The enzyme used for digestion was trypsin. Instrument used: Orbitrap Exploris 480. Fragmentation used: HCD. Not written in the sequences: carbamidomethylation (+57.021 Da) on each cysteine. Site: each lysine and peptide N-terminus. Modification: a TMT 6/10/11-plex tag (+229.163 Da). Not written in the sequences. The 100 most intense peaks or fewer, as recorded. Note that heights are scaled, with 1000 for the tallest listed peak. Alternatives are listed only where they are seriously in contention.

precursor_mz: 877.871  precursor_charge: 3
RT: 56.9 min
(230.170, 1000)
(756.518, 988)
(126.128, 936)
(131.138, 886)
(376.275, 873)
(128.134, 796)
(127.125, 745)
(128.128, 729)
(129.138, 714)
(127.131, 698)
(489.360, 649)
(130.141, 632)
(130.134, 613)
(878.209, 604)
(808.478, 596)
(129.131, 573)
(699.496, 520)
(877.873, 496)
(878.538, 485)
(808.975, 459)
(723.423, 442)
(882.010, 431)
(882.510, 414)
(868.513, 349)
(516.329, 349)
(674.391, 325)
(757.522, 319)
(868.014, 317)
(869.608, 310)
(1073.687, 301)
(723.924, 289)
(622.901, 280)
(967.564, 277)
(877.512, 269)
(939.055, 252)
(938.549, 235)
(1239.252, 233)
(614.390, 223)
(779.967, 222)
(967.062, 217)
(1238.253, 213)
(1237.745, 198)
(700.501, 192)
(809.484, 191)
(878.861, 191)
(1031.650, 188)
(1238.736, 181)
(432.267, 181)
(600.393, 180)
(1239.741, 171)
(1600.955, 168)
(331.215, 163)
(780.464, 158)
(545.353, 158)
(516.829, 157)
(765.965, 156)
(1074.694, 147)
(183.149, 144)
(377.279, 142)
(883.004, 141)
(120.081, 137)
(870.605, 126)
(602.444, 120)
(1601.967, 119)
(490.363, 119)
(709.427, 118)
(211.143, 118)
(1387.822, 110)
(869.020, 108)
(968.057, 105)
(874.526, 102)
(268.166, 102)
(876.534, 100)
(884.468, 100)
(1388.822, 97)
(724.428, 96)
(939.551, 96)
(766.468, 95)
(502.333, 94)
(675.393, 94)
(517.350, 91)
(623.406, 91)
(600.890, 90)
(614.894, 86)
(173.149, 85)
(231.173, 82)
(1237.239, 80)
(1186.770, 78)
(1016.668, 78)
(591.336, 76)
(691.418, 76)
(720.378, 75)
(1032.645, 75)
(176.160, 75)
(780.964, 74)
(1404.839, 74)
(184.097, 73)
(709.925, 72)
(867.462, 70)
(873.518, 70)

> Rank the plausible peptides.
TTIEKPVW[Dioxidation]LGFLGPIIK
Match probability: 90%
Could also be: none close

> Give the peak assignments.
120.081 is Imm-F; 126.128 is tag reporter; 127.125 is tag reporter; 127.131 is tag reporter; 128.128 is tag reporter; 128.134 is tag reporter; 129.131 is tag reporter; 129.138 is tag reporter; 130.134 is tag reporter; 130.141 is tag reporter; 131.138 is tag reporter; 183.149 is PI-CO internal; 211.143 is PI internal; 230.170 is intact tag; 231.173 is intact tag isotope; 268.166 is LGP internal; 331.215 is b1+; 376.275 is y1+; 377.279 is y1+ isotope; 432.267 is b2+; 489.360 is y2+; 490.363 is y2+ isotope; 516.329 is b5++; 516.829 is b5++ isotope; 517.350 is a3+; 545.353 is b3+; 600.393 is IEK internal; 602.444 is y3+; 614.390 is b7++; 614.894 is b7++ isotope; 674.391 is b4+; 675.393 is b4+ isotope; 699.496 is y4+; 700.501 is y4+ isotope; 723.423 is b8++; 723.924 is b8++ isotope; 724.428 is b8++ 2nd isotope; 756.518 is y5+; 757.522 is y5+ isotope; 779.967 is b9++; 780.464 is b9++ isotope; 780.964 is b9++ 2nd isotope; 808.478 is b10++; 808.975 is b10++ isotope; 869.608 is y6+; 870.605 is y6+ isotope; 877.873 is prec+++; 878.209 is prec+++ isotope; 878.538 is prec+++ 2nd isotope; 882.010 is b11++; 882.510 is b11++ isotope; 883.004 is b11++ 2nd isotope; 938.549 is b12++; 939.055 is b12++ isotope; 939.551 is b12++ 2nd isotope; 967.062 is b13++; 967.564 is b13++ isotope; 968.057 is b13++ 2nd isotope; 1016.668 is y7+; 1031.650 is b5+; 1032.645 is b5+ isotope; 1073.687 is y8+; 1074.694 is y8+ isotope; 1186.770 is y9+; 1387.822 is y10-NH3+; 1388.822 is y10-NH3+ isotope; 1404.839 is y10+; 1600.955 is y12+; 1601.967 is y12+ isotope

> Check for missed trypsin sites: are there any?
Missed sites: 0.

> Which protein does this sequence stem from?
Ceruloplasmin (CP, P00450), residues 82 to 98.

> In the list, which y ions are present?
y1, y2, y3, y4, y5, y6, y7, y8, y9, y10 and y12.